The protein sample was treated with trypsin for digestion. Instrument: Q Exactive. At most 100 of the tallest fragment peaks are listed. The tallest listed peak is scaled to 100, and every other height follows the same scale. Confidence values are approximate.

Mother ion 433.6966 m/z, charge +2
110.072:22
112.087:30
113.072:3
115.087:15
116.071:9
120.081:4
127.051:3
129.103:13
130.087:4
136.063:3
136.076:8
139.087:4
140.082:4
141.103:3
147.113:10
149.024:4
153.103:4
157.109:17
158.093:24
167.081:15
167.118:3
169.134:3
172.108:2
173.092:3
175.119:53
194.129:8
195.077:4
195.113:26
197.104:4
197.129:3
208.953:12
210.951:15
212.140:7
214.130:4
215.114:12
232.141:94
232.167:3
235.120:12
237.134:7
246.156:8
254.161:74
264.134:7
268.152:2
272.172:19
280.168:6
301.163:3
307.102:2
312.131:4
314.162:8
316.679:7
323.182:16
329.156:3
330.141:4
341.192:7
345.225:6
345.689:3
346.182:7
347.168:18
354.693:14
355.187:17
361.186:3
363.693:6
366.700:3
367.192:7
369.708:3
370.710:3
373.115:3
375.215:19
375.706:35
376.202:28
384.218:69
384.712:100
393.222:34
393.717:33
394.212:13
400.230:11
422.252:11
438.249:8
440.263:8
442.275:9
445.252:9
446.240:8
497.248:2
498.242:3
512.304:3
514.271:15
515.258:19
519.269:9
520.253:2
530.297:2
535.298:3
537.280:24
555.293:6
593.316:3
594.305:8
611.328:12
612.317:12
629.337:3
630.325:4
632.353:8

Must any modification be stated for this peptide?
Reportable modification: yes; phosphorylation on S3.

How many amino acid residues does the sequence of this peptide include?
The peptide has 7 residues.

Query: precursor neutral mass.
Computed: 865.379 Da. Method: (m/z − 1.00728) × 2.

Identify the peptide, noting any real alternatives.
RPS[Phospho]EAAR
ID confidence: high

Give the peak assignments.
112.087 -> R-NH3 immonium | 157.109 -> y1-H2O | 158.093 -> y1-NH3 | 175.119 -> y1 | 237.134 -> b2-NH3 | 246.156 -> y2 | 254.161 -> b2 | 323.182 -> b3-H3PO4 | 384.712 -> prec-H3PO4++ | 446.240 -> y4 | 515.258 -> y5-H3PO4 | 594.305 -> b6-H3PO4 | 612.317 -> y6-H3PO4

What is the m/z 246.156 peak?
m/z 246.156: y2, the last 2 residues (AR), charge 1+.

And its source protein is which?
LIM zinc-binding domain-containing protein (NCU06668, Q1K6Y8), residues 331 to 337.

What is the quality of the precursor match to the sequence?
The deviation from the calculated m/z of 433.6976 is -2.4 ppm.